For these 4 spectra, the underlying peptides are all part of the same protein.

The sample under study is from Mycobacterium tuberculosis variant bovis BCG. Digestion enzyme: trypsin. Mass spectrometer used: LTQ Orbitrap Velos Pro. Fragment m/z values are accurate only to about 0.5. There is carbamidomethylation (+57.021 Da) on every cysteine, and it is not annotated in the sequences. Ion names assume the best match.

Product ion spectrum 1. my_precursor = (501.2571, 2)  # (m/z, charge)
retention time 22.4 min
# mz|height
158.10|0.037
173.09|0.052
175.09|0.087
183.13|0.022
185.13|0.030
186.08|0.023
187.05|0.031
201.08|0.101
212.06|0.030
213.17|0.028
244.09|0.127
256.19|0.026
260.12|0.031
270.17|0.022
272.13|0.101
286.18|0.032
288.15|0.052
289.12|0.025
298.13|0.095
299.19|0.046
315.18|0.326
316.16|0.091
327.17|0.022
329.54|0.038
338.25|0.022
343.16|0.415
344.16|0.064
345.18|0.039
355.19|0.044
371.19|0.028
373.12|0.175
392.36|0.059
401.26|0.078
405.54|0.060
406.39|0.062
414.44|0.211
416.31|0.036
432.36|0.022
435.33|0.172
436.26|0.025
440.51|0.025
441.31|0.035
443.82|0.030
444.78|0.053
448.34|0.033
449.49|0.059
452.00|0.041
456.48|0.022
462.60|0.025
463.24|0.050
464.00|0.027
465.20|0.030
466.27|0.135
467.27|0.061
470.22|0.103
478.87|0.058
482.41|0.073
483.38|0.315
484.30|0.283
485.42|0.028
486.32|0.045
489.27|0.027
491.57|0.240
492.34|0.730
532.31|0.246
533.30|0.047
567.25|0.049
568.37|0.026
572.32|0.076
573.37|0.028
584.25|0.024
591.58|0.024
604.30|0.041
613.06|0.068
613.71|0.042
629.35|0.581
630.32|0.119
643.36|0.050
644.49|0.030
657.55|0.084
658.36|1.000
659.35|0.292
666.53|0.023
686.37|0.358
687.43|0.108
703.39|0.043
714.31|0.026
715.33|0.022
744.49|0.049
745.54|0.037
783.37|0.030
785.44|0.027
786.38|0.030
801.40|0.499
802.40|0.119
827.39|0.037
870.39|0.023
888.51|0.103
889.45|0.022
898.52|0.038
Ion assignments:
- 175.09: y1 +R
- 338.25: y2 +Y
- 435.33: y3 +P
- 532.31: y4 +P
- 629.35: y5 +P
- 315.18: y5^2+
- 686.37: y6 +G
- 801.40: y7 +D
- 888.51: y8 +S
- 201.08: b2 +LS
- 316.16: b3 +D
- 373.12: b4 +G
- 470.22: b5 +P
- 567.25: b6 +P
- 827.39: b8 +PY
- 158.10: y1-NH3
- 783.37: y7-H2O
- 870.39: y8-H2O
- 183.13: b2-H2O
- 298.13: b3-H2O
- 355.19: b4-H2O
- 288.15: a3
- 492.34: precursor-H2O^2+
- 436.26: y3 M+1
- 533.30: y4 M+1
- 630.32: y5 M+1
- 687.43: y6 M+1
- 802.40: y7 M+1
- 889.45: y8 M+1
Candidate: LSDGPPPYR - 99%

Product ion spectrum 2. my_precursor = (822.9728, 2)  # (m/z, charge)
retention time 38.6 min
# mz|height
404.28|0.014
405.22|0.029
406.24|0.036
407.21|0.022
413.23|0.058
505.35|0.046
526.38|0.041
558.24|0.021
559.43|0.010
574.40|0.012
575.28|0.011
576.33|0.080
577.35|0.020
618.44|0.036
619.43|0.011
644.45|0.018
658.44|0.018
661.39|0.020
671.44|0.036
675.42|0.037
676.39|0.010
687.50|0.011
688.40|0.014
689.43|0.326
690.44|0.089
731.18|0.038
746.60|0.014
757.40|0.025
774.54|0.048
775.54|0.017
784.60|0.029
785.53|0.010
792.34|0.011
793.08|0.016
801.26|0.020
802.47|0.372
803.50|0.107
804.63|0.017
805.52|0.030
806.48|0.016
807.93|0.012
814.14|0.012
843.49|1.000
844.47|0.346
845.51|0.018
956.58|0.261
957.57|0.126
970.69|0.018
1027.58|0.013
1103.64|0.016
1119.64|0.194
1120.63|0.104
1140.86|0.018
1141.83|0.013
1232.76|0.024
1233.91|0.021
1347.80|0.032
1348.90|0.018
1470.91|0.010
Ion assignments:
- 404.28: y4
- 505.35: y5 +T
- 618.44: y6 +L
- 675.42: y7 +G
- 843.49: y9 +PA
- 956.58: y10 +L
- 1119.64: y11 +Y
- 1232.76: y12 +L
- 1347.80: y13 +D
- 731.18: y14^2+ +I
- 413.23: b4
- 526.38: b5 +L
- 689.43: b6 +Y
- 802.47: b7 +L
- 1027.58: b10 +PAG
- 671.44: b6-H2O
- 784.60: b7-H2O
- 661.39: a6
- 774.54: a7
- 619.43: y6 M+1
- 676.39: y7 M+1
- 690.44: b6 M+1
- 785.53: b7-H2O M+1
- 803.50: b7 M+1
- 844.47: y9 M+1
- 957.57: y10 M+1
- 1120.63: y11 M+1
- 1233.91: y12 M+1
- 1348.90: y13 M+1
Candidate: IAIDLYLPAGLTSAAR - 99%

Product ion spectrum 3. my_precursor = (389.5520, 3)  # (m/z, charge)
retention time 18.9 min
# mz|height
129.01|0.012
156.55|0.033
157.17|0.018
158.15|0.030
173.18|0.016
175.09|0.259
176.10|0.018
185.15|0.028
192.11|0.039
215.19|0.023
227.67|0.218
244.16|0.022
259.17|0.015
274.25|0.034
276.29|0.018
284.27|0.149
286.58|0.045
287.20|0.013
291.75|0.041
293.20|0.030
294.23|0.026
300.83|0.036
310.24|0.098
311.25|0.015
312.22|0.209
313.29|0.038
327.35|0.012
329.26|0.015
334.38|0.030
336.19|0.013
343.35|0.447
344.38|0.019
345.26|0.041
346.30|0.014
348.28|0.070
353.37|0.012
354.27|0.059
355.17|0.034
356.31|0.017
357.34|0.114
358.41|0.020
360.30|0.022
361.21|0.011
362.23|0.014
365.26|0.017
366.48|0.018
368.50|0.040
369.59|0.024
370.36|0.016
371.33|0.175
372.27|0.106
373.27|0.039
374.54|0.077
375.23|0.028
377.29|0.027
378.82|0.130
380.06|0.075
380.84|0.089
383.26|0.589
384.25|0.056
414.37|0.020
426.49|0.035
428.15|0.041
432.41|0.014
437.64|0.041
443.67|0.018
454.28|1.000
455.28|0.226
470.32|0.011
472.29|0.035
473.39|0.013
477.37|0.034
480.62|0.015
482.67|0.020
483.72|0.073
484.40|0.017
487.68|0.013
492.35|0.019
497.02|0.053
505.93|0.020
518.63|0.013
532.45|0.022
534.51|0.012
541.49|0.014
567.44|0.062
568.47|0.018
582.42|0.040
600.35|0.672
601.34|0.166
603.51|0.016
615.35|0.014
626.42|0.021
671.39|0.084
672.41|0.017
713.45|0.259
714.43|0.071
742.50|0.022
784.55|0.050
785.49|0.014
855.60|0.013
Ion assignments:
- 175.09: y1 +R
- 312.22: y2 +H
- 383.26: y3 +A
- 454.28: y4 +A
- 567.44: y5 +I
- 284.27: y5^2+
- 472.29: b4
- 600.35: b6 +GA
- 300.83: b6^2+
- 713.45: b7 +I
- 784.55: b8 +A
- 158.15: y1-NH3
- 227.67: y4^2+ or b4-H2O^2+
- 357.34: b3 or b7^2+
- 384.25: y3 M+1
- 473.39: b4 M+1
- 568.47: y5 M+1
- 601.34: b6 M+1
- 714.43: b7 M+1
- 785.49: b8 M+1
Candidate: SLRDGAIAAHR - 99%

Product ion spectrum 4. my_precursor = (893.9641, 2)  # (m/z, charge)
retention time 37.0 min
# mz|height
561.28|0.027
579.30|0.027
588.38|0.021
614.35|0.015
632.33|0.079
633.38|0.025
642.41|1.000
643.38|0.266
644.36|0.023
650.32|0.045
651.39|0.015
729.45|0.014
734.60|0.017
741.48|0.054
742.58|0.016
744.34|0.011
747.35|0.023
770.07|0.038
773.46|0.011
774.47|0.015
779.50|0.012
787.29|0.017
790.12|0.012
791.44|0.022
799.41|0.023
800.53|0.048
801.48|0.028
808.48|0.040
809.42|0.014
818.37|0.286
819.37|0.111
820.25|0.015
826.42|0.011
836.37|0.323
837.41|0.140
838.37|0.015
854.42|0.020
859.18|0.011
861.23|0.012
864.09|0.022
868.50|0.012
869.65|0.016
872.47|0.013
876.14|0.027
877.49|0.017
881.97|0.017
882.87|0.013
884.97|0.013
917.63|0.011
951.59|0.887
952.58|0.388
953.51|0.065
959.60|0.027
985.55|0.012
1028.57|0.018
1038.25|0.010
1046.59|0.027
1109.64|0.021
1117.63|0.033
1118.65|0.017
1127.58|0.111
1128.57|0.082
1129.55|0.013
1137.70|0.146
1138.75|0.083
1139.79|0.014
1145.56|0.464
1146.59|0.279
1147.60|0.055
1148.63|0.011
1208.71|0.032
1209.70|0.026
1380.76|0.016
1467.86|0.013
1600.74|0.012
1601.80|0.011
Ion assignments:
- 642.41: y6
- 741.48: y7 +V
- 951.59: y9 +PL
- 1137.70: y10 +W
- 1208.71: y11 +A
- 770.07: y15^2+
- 579.30: b6
- 650.32: b7 +A
- 836.37: b8 +W
- 1046.59: b10 +PL
- 1145.56: b11 +V
- 561.28: b6-H2O
- 632.33: b7-H2O
- 818.37: b8-H2O
- 1127.58: b11-H2O
- 808.48: a8
- 1117.63: a11
- 633.38: b7-H2O M+1
- 643.38: y6 M+1
- 651.39: b7 M+1
- 742.58: y7 M+1
- 819.37: b8-H2O M+1
- 837.41: b8 M+1
- 952.58: y9 M+1
- 1128.57: b11-H2O M+1
- 1138.75: y10 M+1
- 1146.59: b11 M+1
- 1209.70: y11 M+1
Candidate: TFASGDAWPLVPGEIAR - 99%

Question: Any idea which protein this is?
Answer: Putative serine esterase Rv1835c (Rv1835c, P9WIQ9).

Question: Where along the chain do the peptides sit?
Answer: IAIDLYLPAGLTSAAR (42-57), SLRDGAIAAHR (241-251), LSDGPPPYR (538-546), TFASGDAWPLVPGEIAR (553-569).

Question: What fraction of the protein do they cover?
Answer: Sequence coverage: 53/628 residues, 8%.